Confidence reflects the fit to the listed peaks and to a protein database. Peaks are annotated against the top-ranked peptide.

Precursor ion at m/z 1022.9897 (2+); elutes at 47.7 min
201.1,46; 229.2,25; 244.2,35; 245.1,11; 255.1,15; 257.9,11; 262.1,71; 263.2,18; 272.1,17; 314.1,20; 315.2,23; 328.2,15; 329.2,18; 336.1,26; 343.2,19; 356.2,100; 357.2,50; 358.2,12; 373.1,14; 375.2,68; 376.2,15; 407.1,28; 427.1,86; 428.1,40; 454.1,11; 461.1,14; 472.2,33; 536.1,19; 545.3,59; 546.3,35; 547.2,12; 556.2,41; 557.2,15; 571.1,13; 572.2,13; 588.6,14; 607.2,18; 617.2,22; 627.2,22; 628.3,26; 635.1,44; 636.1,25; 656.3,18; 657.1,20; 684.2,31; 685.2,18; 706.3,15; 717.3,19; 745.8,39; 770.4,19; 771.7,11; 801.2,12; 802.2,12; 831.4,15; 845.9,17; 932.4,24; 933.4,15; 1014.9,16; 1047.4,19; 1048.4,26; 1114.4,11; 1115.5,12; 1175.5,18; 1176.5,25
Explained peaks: 262.1 y2 +DK; 375.2 y3 +L; 545.3 y5 +GI; 717.3 y7 +GD; 831.4 y8 +N; 932.4 y9 +T; 1047.4 y10 +D; 1175.5 y11 +K; 745.8 y14^2 +AGW; 356.2 b3 +[Gln->pyro-Glu]-QML; 427.1 b4 +A; 556.2 b5 +E; 627.2 b6 +A; 684.2 b7 +G; 328.2 a3; 376.2 y3 isotope; 557.2 b5 isotope; 685.2 b7 isotope; 933.4 y9 isotope
Match: [Gln->pyro-Glu]-QMLAEAGWKDTNGDGILDK
Conf.: confident
Modified residues: cyclisation to pyroglutamate on the N-terminus | Formula: C88H137N23O31S | Calculated monoisotopic mass: 2043.9572 Da | Mass error: +3.8 ppm | Matched intensity: 42% | Bonds covered: 13 of 18 | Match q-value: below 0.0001 | Organism: Bacillus subtilis | Precursor neutral mass: 2043.965 Da | Order taken from the database: Q1-L3, G13-D14, G15-I16, D18-K19

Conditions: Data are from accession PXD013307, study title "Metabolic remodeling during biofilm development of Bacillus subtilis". The sample originates from Bacillus subtilis subsp. subtilis NCIB 3610 = ATCC 6051 = DSM 10. Sample conditions: strain: NCIB 3610; material: pellicle biofilm cells; time: 32 h. Digestion enzyme: trypsin. The data were collected using HCD fragmentation. MS2 resolution: low (0.5 m/z tolerance).